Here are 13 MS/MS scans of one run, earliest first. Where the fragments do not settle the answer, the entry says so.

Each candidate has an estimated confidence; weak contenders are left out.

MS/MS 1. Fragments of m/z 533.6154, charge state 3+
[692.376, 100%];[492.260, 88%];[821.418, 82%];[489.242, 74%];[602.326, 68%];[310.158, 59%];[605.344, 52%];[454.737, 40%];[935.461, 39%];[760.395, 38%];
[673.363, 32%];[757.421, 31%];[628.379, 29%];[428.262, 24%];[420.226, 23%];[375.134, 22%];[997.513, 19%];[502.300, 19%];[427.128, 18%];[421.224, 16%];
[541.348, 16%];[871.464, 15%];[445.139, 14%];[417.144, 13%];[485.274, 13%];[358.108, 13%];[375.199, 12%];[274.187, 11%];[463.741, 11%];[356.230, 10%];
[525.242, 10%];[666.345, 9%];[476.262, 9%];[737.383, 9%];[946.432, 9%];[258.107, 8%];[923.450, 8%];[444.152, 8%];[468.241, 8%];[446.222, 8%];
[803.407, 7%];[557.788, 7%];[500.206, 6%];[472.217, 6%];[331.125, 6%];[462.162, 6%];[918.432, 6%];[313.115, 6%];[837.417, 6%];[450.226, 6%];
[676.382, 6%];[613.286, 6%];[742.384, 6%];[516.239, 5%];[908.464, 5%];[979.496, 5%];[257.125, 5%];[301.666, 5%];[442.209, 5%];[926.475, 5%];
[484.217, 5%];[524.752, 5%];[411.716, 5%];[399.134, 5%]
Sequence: KVQEK(+226.08)SAINEAR
Est. probability: 90%
Monoisotopic mass: 1597.8246 Da
Neutral mass: 1597.824 Da
Ion assignments: 301.67 [y5 2+]; 356.23 [b3]; 375.20 [y3]; 411.72 [b5-NH3 2+]; 420.23 [b5 2+]; 454.74 [b6-H2O 2+]; 463.74 [b6 2+]; 468.24 [b4-NH3]; 472.22 [y4-NH3]; 485.27 [b4]; 489.24 [y4]; 557.79 [y8 2+]; 602.33 [y5]; 673.36 [y6]; 742.38 [y7-H2O]; 760.40 [y7]; 908.46 [b6-H2O]; 926.48 [b6]; 979.50 [b7-H2O]; 997.51 [b7]

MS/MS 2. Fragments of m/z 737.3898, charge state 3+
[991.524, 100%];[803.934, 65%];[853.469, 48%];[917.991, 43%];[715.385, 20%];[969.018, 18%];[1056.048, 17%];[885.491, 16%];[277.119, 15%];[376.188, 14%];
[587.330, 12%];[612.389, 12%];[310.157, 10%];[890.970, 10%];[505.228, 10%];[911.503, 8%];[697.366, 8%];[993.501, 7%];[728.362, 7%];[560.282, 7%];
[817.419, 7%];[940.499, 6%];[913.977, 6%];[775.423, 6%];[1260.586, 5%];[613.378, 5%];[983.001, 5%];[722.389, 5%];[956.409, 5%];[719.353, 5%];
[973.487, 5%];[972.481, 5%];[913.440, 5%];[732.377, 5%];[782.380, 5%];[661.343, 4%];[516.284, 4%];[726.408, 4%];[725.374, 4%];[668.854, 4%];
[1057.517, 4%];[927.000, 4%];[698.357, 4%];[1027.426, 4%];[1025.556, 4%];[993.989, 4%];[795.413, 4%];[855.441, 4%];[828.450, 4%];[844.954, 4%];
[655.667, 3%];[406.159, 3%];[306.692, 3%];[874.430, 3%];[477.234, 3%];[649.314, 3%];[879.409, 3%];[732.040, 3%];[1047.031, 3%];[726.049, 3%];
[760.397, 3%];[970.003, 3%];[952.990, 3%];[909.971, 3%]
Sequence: VEFEVGRGPK(+226.08)GLQAQNVR
Est. probability: 90%
Monoisotopic mass: 2209.1426 Da
Taxon: Myxococcus xanthus
Neutral mass: 2209.148 Da
Ion assignments: 277.12 [int(EF)]; 376.19 [b3]; 406.16 [int(EFE)]; 477.23 [a4]; 505.23 [b4]; 516.28 [y4]; 587.33 [y5]; 668.85 [y10 2+]; 697.37 [y11 2+]; 698.36 [y6-NH3]; 715.39 [y6]; 775.42 [y12 2+]; 795.41 [y13-NH3 2+]; 803.93 [y13 2+]; 817.42 [b7]; 844.95 [y14-NH3 2+]; 853.47 [y14 2+]; 874.43 [b8]; 885.49 [y8]; 917.99 [y15 2+]; 983.00 [y16-NH3 2+]; 991.52 [y16 2+]; 1047.03 [y17-H2O 2+]; 1056.05 [y17 2+]

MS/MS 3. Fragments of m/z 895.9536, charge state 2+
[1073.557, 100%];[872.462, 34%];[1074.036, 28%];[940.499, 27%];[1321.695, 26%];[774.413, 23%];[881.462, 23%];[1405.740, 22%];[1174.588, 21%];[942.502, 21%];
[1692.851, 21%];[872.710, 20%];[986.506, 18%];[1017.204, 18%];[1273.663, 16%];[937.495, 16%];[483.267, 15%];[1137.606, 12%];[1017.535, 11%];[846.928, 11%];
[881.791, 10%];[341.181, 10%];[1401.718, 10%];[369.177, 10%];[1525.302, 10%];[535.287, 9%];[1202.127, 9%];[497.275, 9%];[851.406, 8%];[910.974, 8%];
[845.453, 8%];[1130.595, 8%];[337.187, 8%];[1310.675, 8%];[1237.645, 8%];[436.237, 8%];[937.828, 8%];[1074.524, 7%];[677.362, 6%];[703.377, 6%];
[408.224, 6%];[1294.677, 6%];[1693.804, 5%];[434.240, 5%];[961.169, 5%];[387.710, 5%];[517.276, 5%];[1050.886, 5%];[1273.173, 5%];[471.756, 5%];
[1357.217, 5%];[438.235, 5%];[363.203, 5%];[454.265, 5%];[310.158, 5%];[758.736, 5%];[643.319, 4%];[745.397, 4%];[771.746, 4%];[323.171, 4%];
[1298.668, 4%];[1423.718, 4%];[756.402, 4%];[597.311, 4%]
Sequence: GGGPVEK(+226.08)PVFNPPNR
Est. probability: 40%
Neutral mass: 1789.893 Da
Ion assignments: 483.27 [y4]; 597.31 [y5]; 851.41 [b7]; 940.50 [y8]; 1294.68 [y9]; 1423.72 [y10]

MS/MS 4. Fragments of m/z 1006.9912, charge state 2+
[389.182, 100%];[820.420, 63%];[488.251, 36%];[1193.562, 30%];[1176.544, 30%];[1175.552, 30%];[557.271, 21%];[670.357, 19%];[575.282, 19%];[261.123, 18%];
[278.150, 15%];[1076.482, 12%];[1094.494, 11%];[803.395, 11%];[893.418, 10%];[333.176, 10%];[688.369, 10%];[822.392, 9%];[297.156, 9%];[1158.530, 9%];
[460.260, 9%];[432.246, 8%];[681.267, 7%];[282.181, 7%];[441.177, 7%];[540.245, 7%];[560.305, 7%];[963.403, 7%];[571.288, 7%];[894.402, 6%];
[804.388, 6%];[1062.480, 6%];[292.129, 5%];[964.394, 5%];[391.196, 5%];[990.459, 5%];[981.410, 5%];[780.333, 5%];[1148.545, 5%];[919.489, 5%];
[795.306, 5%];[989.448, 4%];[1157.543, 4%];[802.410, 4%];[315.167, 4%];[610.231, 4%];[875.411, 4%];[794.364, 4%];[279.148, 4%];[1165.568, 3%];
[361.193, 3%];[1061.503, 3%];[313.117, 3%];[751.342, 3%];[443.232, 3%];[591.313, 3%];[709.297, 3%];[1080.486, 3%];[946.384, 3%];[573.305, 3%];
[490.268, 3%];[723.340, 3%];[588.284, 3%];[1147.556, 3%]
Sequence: no confident match
Neutral mass: 2011.968 Da

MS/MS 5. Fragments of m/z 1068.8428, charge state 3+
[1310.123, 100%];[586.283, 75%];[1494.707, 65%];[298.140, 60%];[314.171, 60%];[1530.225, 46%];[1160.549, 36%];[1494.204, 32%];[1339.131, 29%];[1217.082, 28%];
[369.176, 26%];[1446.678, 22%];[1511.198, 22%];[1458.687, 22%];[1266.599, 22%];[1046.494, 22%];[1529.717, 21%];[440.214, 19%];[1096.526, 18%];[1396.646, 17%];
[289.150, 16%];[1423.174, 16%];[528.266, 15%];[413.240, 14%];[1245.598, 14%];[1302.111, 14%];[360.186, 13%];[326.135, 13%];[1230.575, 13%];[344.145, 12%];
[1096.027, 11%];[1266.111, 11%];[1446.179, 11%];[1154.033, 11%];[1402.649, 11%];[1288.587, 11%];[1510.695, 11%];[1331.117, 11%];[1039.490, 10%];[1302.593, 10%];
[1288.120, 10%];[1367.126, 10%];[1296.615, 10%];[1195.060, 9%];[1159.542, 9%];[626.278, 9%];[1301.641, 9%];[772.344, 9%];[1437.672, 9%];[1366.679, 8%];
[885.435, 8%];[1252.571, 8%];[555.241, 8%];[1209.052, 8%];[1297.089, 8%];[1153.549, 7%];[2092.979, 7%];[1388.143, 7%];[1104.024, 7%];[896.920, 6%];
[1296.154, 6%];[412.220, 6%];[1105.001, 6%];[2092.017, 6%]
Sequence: AIEVDPTEAEAHRDAALC(+57.02)QLELGEPEAAAQ
Est. probability: 90%
Monoisotopic mass: 3203.5041 Da
Neutral mass: 3203.507 Da
Ion assignments: 289.15 [y3]; 298.14 [int(PEA)]; 314.17 [b3]; 326.14 [int(EVD-H2O)]; 344.15 [int(EVD)]; 360.19 [y4]; 369.18 [int(PEAA)]; 413.24 [b4]; 440.21 [int(PEAAA)]; 528.27 [b5]; 586.28 [y6]; 772.34 [y8]; 885.44 [y9]; 1039.49 [b19 2+]; 1096.03 [b20 2+]; 1096.53 [b20 2+ isotope]; 1160.55 [b21 2+]; 1217.08 [b22 2+]; 1245.60 [b23 2+]; 1310.12 [b24 2+]; 1339.13 [y25 2+]; 1388.14 [y26-NH3 2+]; 1396.65 [y26 2+]; 1402.65 [b13-NH3]; 1423.17 [b26 2+]; 1437.67 [y27-NH3 2+]; 1446.18 [y27 2+]; 1446.68 [y27 2+ isotope]; 1458.69 [b27 2+]; 1494.20 [b28 2+]; 1494.71 [b28 2+ isotope]; 1510.70 [y28 2+]; 1511.20 [y28 2+ isotope]; 1529.72 [b29 2+]; 1530.23 [b29 2+ isotope]

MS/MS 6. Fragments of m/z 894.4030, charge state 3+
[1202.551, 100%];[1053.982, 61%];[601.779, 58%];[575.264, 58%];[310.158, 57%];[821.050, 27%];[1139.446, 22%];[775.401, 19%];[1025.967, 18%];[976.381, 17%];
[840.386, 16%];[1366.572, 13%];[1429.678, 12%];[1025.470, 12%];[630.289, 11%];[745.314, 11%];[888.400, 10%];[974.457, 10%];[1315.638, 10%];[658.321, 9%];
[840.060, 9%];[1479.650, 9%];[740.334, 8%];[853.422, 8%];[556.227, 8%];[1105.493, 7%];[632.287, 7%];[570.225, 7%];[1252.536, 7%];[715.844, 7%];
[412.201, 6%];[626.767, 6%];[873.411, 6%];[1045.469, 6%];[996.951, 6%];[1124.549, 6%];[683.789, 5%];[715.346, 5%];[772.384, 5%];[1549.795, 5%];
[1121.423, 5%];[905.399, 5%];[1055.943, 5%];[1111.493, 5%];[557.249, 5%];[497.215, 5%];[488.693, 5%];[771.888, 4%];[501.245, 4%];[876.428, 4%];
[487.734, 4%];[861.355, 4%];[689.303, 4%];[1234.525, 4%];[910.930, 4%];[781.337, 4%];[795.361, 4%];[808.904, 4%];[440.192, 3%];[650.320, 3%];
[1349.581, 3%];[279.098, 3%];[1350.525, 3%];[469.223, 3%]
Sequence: no peptide assigned
Neutral mass: 2680.187 Da

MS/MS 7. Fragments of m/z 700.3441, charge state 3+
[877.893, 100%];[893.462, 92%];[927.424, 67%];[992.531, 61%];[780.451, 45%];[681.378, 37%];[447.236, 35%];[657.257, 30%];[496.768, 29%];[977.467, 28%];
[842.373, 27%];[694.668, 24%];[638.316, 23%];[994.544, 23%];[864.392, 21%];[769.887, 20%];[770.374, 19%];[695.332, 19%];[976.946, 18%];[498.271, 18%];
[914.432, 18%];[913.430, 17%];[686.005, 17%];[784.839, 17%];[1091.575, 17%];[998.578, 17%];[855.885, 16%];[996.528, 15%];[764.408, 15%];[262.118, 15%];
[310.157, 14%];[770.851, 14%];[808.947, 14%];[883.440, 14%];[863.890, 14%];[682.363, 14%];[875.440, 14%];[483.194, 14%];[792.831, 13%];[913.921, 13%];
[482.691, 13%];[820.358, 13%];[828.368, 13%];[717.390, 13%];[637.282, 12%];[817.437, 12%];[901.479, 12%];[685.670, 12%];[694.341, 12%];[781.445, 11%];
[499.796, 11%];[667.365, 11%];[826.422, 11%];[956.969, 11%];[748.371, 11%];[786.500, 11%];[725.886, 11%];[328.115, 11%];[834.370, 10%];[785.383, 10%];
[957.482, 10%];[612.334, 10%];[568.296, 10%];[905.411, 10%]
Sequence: unassigned
Neutral mass: 2098.010 Da

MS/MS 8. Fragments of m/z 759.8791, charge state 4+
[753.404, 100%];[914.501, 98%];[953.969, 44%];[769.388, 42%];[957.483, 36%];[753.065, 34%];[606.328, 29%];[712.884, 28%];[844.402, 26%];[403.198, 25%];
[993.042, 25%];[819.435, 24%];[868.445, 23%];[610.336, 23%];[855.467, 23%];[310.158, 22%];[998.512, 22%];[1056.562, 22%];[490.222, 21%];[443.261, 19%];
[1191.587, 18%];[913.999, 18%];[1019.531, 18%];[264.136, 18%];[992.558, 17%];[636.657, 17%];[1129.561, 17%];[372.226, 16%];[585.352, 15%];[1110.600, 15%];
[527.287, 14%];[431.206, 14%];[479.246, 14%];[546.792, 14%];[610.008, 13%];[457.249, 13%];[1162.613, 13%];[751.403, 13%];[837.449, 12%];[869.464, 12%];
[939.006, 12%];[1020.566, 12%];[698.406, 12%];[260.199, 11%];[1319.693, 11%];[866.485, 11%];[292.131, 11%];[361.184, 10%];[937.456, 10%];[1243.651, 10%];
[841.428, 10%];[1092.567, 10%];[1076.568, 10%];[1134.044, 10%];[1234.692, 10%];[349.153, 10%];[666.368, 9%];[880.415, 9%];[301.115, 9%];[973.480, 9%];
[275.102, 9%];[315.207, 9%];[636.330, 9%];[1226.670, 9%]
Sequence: IKEVLDAGN(+0.98)GMPQYLKDYMVYYAGPAK selected as M+1
Est. probability: 90%
Monoisotopic mass: 3034.4820 Da
Neutral mass: 3035.487 Da (M+1 peak)
Ion assignments: 292.13 [int(YAG)]; 301.12 [int(AGN(+0.98)G)]; 315.21 [y3]; 372.23 [y4]; 443.26 [y5]; 606.33 [y6]; 636.33 [y16 3+]; 698.41 [b6]; 769.39 [y7]; 841.43 [y14 2+]; 868.45 [y8]; 937.46 [b17 2+]; 953.97 [y16 2+]; 998.51 [b10]; 1129.56 [b11]; 1134.04 [b20 2+]

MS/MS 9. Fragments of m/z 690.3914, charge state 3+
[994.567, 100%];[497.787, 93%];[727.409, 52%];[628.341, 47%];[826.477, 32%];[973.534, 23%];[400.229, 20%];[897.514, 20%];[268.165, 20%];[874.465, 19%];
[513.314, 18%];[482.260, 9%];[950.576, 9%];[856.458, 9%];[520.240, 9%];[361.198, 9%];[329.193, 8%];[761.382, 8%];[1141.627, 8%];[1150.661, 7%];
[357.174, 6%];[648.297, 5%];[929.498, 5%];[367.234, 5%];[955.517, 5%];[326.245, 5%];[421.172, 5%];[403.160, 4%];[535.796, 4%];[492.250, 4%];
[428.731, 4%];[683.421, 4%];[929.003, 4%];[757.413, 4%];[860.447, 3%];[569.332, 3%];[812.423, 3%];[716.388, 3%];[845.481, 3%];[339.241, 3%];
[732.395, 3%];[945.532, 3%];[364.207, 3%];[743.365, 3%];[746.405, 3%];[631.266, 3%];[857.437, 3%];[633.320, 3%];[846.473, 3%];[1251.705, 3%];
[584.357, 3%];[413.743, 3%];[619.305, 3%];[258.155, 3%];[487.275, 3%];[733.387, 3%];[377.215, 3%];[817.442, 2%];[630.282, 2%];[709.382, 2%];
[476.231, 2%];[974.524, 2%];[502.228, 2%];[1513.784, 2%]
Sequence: none found
Neutral mass: 2068.152 Da

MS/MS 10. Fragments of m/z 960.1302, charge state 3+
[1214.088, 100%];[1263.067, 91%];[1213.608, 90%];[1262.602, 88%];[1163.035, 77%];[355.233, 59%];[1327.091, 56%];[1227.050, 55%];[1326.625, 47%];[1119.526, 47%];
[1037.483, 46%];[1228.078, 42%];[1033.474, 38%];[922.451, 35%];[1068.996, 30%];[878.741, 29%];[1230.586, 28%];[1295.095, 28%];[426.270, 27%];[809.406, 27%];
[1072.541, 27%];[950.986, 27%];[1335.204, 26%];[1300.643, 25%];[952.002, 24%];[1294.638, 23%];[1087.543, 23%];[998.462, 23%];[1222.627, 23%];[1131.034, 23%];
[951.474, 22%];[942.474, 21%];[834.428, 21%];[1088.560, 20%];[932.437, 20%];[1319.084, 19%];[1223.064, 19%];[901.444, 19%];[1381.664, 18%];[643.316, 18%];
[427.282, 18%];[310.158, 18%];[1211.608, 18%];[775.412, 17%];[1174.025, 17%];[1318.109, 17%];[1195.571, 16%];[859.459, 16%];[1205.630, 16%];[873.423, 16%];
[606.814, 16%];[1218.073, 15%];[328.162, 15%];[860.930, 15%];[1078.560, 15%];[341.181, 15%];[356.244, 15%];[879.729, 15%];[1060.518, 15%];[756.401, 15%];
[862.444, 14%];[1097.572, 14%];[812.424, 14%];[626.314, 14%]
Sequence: LIQAQSTAAMLTTFNEVDM(+15.99)GEVMALR with a sodium ion in place of a proton (+21.982 Da) (unlocalised)
Est. probability: 40%
Neutral mass: 2877.369 Da
Ion assignments: 328.16 [int(QAQ)]; 355.23 [b3]; 426.27 [b4]; 775.41 [y7]; 922.45 [y8]; 932.44 [y16 2+]; 1033.47 [y18 2+]; 1037.48 [y9]; 1069.00 [y19 2+]; 1119.53 [y20 2+]; 1131.03 [y21-CH4SO 2+]; 1163.04 [y21 2+]; 1218.07 [y22-H2O 2+]; 1227.05 [y22 2+]; 1230.59 [y23-CH4SO 2+]; 1262.60 [y23 2+]; 1318.11 [y24-NH3 2+]; 1326.63 [y24 2+]

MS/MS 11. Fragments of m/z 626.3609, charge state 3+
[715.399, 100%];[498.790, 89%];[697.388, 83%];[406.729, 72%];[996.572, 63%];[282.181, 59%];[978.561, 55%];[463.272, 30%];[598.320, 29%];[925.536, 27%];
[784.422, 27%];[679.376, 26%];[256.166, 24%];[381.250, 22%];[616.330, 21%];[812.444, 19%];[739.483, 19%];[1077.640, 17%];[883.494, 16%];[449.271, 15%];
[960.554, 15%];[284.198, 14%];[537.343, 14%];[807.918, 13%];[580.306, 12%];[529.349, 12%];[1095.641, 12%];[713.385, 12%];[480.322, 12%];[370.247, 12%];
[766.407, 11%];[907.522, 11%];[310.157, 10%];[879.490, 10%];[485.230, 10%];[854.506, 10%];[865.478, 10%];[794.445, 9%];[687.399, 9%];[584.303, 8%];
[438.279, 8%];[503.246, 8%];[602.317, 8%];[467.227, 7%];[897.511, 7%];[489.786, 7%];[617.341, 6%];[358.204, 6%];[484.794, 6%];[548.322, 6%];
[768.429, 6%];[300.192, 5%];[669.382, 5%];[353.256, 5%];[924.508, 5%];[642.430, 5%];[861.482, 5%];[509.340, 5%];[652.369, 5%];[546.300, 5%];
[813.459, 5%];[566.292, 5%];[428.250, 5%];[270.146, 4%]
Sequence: AALK(+226.08)GSLGVDPLGILAR
Est. probability: 35%
Neutral mass: 1876.061 Da
Ion assignments: 256.17 [b3]; 370.25 [y7 2+]; 529.35 [y5]; 642.43 [y6]; 739.48 [y7]; 854.51 [y8]; 924.51 [b8]

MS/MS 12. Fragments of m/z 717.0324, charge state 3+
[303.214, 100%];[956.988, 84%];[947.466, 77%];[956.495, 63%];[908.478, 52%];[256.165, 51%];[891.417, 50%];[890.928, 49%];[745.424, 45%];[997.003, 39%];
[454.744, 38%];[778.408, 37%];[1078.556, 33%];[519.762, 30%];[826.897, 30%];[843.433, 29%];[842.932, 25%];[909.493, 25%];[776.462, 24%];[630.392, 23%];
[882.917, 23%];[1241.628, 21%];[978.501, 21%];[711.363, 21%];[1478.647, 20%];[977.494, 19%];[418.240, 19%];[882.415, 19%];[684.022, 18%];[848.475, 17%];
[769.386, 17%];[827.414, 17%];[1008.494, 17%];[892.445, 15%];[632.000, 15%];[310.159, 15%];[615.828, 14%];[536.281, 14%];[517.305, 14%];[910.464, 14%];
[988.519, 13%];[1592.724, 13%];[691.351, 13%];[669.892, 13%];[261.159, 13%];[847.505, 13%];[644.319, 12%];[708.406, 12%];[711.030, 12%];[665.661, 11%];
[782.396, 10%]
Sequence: GVVLQDTLETYYDLVDKR with a sodium ion in place of a proton (+21.982 Da); the site is not settled
Est. probability: 90%
Taxon: Myxococcus xanthus
Neutral mass: 2148.075 Da
Ion assignments: 256.17 [b3]; 303.21 [y2]; 418.24 [y3]; 454.74 [y7 2+]; 517.31 [y4]; 536.28 [y8 2+]; 630.39 [y5]; 711.03 [prec-H2O 3+]; 711.36 [prec-NH3 3+]; 745.42 [y6]; 769.39 [y12 2+]; 826.90 [y13 2+]; 882.42 [y14-NH3 2+]; 882.92 [y14-NH3 2+ isotope]; 890.93 [y14 2+]; 908.48 [y7]; 947.47 [y15 2+]; 977.49 [b9]; 978.50 [b9 isotope]; 997.00 [y16 2+]; 1078.56 [b10]

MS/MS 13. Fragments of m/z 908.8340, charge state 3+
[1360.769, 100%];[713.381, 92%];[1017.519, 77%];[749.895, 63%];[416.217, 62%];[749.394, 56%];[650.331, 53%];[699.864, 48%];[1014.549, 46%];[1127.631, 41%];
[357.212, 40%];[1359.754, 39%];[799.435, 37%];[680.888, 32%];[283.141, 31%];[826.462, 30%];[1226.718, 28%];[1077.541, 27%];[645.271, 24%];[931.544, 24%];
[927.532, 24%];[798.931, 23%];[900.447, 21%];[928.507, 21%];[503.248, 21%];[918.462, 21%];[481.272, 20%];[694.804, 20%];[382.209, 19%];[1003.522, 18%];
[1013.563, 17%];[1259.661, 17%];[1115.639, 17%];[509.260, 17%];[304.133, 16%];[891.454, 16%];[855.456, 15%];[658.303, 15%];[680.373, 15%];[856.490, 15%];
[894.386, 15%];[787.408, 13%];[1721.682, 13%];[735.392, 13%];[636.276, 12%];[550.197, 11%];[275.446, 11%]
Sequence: QRLPEYMVPNAVVVLSTLPLSPN(+0.98)GK selected as M+1
Est. probability: 90%
Monoisotopic mass: 2722.4728 Da
Taxon: Myxococcus xanthus
Neutral mass: 2723.480 Da (M+1 peak)
Ion assignments: 283.14 [int(PNA)]; 382.21 [int(VPNA)]; 416.22 [y4]; 503.25 [y5]; 509.26 [b8 2+]; 650.33 [b11 2+]; 699.86 [b12 2+]; 713.38 [y7]; 749.39 [b13 2+]; 749.90 [b13 2+ isotope]; 787.41 [b6]; 798.93 [b14 2+]; 799.44 [b14 2+ isotope]; 826.46 [y8]; 900.45 [b7-H2O]; 918.46 [b7]; 927.53 [y9]; 1014.55 [y10]; 1017.52 [b8]; 1127.63 [y11]; 1226.72 [y12]

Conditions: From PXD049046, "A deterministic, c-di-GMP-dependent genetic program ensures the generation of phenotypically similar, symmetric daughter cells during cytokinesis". The origin of the sample is Myxococcus xanthus. Sample details: material: cells; treatment: biotin 100 µM and cephalexin 35 µg/ml; time: 4 h; medium: 1% CTT liquid medium; extract: streptavidin enrichment of biotinylated proteins, on-bead tryptic digest. Cleaved with trypsin. Fragmentation by HCD; spectra measured on Orbitrap Exploris 480.